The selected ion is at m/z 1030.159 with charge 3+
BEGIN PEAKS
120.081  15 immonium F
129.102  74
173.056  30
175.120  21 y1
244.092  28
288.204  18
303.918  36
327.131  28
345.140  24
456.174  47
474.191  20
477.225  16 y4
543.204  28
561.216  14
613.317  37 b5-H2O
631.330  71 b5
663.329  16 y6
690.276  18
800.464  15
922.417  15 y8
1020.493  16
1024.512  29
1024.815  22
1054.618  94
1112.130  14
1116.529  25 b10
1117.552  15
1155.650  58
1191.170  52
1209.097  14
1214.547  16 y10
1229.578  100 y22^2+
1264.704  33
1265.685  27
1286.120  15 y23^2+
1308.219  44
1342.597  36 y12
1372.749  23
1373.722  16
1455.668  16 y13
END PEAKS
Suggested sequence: C[+39.9949]FVKLPEGTTPEKYLGAEYMQSVGNMR
Conf.: 35%
Next best: none close
Neutral mass: 3087.455 Da

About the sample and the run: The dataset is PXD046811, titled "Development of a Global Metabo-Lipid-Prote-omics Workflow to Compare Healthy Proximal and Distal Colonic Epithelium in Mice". The sample originates from Mus musculus. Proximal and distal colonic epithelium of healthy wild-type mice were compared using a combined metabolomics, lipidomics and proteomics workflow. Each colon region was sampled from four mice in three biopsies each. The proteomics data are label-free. Sample details: genotype: wild type; health: healthy. Enzyme: trypsin. Which instrument and fragmentation? Q Exactive HF-X and HCD.